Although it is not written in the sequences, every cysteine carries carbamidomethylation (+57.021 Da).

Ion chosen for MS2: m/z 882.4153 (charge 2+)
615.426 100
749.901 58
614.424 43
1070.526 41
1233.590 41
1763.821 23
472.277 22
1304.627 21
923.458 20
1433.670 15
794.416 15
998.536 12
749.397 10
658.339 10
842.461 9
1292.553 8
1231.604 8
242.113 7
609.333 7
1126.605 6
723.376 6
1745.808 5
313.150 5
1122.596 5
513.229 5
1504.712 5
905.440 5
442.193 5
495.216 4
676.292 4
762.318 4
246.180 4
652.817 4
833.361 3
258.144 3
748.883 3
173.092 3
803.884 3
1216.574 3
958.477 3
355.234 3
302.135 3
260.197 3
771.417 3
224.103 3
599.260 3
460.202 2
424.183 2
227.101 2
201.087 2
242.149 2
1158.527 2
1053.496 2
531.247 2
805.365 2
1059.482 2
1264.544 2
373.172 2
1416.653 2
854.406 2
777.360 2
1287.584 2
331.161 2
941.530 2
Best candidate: GTTAEAYFEANHPEVK (almost certain, 99%)
Modified residues: none
Formula: C78H114N20O27
Calculated mass: 1762.8162 Da
Explained intensity: 47%
Cleavages seen: 11 of 15
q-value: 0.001
Observed mass: 1762.816 Da
Residues the ladder does not order: G1-T3, P13-E14, V15-K16
Ions assigned: 173.092 (internal TA) | 201.087 (internal AE) | 227.101 (internal PE) | 242.113 (b3-H2O) | 246.180 (y2) | 302.135 (internal TAE) | 313.150 (b4-H2O) | 331.161 (b4) | 373.172 (internal TAEA) | 442.193 (b5-H2O) | 460.202 (b5) | 472.277 (y4) | 513.229 (b6-H2O) | 609.333 (y5) | 652.817 (y11^2) | 676.292 (b7-H2O) | 723.376 (y6) | 794.416 (y7) | 905.440 (y8-H2O) | 923.458 (y8) | 1053.496 (y9-NH3) | 1070.526 (y9) | 1216.574 (y10-NH3) | 1233.590 (y10) | 1292.553 (b12) | 1304.627 (y11) | 1416.653 (y12-NH3) | 1433.670 (y12) | 1504.712 (y13) | 1763.821 (precursor)

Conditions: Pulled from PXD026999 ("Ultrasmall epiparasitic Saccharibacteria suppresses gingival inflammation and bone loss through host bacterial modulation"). The sample was sourced from Schaalia odontolytica. The proteins had been digested by trypsin. Tandem mass spectra were obtained on Orbitrap Fusion.